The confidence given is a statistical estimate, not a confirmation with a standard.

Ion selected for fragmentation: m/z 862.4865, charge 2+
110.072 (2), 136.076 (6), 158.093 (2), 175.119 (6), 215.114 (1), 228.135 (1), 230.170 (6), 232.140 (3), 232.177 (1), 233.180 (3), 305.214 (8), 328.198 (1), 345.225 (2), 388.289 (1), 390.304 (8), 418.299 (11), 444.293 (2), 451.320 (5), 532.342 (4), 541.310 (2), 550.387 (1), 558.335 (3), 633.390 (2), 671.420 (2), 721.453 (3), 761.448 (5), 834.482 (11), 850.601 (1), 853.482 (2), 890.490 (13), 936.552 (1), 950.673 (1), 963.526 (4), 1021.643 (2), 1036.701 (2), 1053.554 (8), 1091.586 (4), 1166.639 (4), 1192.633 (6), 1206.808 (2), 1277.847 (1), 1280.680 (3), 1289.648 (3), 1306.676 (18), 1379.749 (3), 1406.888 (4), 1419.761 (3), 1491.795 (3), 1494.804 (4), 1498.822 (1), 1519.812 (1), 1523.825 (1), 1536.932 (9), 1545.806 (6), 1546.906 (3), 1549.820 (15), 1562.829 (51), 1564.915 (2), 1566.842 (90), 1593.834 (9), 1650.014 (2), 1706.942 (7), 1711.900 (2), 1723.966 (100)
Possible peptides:
  [+304.2071]-INTQEYLNVLGR (prob. 99%)
Precursor mass error: -0.3 ppm | Intensity explained: 50% | Backbone bonds with an ion: 11 of 11 | Protein: LOW QUALITY PROTEIN: voltage-dependent calcium channel subunit alpha-2/delta-2 (CACNA2D2, A0A9F5MX28) | Location: 324-335 | Observed mass: 1722.958 Da | Residues the ladder does not order: none
Fragment ions:
ion	m/z
y1	175.119
y2	232.140
y3	345.225
y4	444.293
y5	558.335
y6	671.420
y7	834.482
y8	963.526
y9	1091.586
y10	1192.633
y11	1306.676
b1	418.299
b2	532.342
b3	633.390
b4	761.448
b5	890.490
b6	1053.554
b7	1166.639
b8	1280.680
b9	1379.749
y1-NH3	158.093
y2-NH3	215.114
y3-NH3	328.198
y5-NH3	541.310
y11-NH3	1289.648
a1	390.304
p-H2O²⁺	853.482
p	1723.966
imm Y	136.076
tag ion	305.214

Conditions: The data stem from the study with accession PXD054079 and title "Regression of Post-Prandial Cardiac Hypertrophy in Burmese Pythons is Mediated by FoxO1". Species: Python bivittatus. Conditions of this sample: material: heart ventricle tissue; mixed: pooled feeding timepoints (TMT multiplex). enzyme=trypsin. Spectrometer: Q Exactive HF-X. Fragment peaks have been charge-reduced to 1+ wherever their charge could be determined.